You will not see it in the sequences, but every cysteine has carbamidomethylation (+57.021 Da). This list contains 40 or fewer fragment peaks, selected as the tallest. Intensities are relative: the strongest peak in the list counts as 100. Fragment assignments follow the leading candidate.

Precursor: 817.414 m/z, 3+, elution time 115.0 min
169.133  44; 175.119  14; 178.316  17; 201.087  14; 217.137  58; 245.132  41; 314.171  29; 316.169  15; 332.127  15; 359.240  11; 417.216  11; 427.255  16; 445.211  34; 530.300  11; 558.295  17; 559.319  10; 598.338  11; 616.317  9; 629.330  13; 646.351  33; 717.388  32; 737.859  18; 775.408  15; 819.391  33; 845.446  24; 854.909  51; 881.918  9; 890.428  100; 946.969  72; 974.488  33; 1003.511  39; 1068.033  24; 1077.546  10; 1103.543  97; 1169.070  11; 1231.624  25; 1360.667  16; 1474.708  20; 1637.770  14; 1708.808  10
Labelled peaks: 175.12 (y1 +R) | 359.24 (y3 +AL) | 559.32 (y5 +AE) | 646.35 (y6 +S) | 717.39 (y7 +A) | 845.45 (y8 +Q) | 974.49 (y9 +E) | 1231.62 (y11 +KE) | 616.32 (y11(2+)) | 1360.67 (y12 +E) | 1474.71 (y13 +N) | 737.86 (y13(2+)) | 1637.77 (y14 +Y) | 819.39 (y14(2+)) | 1708.81 (y15 +A) | 854.91 (y15(2+)) | 890.43 (y16(2+) +A) | 946.97 (y17(2+) +L) | 1003.51 (y18(2+) +L) | 1068.03 (y19(2+) +E) | 1169.07 (y21(2+) +MA) | 245.13 (b2 +LM) | 316.17 (b3 +A) | 445.21 (b4 +E) | 558.30 (b5 +L) | 629.33 (y6-NH3) | 881.92 (y16-NH3(2+)) | 217.14 (a2) | 417.22 (a4) | 530.30 (a5) | 201.09 (int(AE)) | 314.17 (int(AEL)) | 332.13 (int(MAE)) | 427.26 (int(AELL))
Peptide call: LMAELLAAYNEKEEQASAEALR (prob. 99%)
Chemical formula: C105H172N28O37S | Monoisotopic mass: 2449.2159 Da | Cleavages seen: 18 of 21 | Measured neutral mass: 2449.220 Da

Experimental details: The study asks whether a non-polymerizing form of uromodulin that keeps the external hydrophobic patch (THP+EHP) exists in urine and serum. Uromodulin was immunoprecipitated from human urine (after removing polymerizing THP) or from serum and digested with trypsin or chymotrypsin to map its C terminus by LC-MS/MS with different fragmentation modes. Conditions of this sample: organism: Homo sapiens; method: Orbitrap Fusion Lumos, trypsin digest, EThcD. Peptides were produced with trypsin as the protease. Fragmentation was carried out by HCD.